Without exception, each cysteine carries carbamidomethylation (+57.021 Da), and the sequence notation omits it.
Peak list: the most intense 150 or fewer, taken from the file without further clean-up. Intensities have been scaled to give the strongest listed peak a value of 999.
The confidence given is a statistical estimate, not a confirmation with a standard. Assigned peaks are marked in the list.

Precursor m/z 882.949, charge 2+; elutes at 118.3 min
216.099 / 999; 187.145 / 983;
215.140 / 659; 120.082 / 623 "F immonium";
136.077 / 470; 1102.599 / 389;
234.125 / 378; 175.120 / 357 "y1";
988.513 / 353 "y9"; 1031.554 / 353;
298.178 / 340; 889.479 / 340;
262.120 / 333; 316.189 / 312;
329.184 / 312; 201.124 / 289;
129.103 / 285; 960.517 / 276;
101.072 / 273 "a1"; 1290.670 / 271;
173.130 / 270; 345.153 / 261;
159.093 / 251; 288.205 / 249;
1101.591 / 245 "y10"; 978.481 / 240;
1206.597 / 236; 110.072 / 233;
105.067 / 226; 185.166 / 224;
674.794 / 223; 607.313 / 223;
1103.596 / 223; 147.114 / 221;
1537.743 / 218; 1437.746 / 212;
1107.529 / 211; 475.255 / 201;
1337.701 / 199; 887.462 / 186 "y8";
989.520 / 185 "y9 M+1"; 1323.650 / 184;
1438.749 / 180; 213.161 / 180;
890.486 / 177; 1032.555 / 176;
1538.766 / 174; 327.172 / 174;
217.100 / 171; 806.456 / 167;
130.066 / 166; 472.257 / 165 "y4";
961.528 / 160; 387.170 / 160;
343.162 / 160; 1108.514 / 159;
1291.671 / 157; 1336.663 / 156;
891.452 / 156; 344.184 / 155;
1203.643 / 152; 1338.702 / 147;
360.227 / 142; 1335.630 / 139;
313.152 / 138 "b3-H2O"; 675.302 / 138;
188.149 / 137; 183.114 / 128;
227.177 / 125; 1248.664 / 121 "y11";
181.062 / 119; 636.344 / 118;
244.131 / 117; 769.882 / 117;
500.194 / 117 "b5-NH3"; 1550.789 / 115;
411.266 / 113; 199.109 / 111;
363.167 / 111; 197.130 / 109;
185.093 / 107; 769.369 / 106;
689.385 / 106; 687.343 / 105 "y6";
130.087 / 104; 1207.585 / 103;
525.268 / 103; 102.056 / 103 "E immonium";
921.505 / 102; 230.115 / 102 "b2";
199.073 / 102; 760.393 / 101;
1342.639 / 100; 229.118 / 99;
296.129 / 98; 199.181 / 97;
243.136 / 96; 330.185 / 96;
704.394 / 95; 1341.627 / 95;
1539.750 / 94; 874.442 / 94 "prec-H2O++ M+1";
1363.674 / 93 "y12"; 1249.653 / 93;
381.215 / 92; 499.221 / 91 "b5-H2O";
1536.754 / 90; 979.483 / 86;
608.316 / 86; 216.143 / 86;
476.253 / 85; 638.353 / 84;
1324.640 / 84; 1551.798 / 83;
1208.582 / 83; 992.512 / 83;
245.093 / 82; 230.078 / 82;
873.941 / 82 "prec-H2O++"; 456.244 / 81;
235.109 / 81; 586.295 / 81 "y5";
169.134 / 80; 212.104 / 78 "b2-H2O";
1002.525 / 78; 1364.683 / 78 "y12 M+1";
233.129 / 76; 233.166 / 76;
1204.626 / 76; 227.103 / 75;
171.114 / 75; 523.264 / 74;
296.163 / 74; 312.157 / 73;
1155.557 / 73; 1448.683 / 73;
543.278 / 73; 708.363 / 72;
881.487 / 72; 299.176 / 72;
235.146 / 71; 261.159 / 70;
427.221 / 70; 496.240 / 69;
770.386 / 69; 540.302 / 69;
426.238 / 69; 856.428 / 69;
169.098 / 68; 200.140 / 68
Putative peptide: QTTADFLTSLTNPAER 98%
Modifications: none
Elemental formula: C75H121N21O28
Monoisotopic mass: 1763.8690 Da
Intensity explained: 15%
Bond coverage: 10 of 15
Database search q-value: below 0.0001

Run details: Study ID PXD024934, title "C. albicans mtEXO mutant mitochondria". The sample material stems from Candida albicans. Digestion of the proteins employed trypsin. These are HCD spectra acquired on LTQ Orbitrap Elite.